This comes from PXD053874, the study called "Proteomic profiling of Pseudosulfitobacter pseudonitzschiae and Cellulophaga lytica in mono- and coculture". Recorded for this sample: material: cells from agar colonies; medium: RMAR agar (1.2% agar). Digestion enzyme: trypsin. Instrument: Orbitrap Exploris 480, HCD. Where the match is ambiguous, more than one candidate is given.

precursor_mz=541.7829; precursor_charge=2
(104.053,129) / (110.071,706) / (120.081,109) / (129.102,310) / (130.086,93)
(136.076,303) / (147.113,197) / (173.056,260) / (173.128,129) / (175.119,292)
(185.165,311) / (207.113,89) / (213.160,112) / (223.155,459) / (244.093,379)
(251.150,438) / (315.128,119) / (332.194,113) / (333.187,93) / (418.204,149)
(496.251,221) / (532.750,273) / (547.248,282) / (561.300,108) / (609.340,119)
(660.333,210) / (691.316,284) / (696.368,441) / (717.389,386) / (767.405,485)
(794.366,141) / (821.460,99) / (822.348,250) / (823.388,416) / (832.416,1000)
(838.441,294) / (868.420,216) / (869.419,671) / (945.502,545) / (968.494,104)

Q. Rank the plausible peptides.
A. HLN(+0.98)GVLSADR (99%)

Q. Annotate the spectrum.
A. y1 175.119; y5 561.300; y7 717.389; y8 832.416; y9 945.502; b2 251.150; a2 223.155; H immonium 110.071

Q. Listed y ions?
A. y1, y5, y7, y8 and y9.

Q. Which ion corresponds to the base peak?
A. That's y8 at m/z 832.416, in other words the last 8 residues (NGVLSADR), charge 1+.

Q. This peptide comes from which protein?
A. Zinc-dependent metalloprotease (Celly_1656, F0RAS4, Cellulophaga lytica), residues 690 to 699.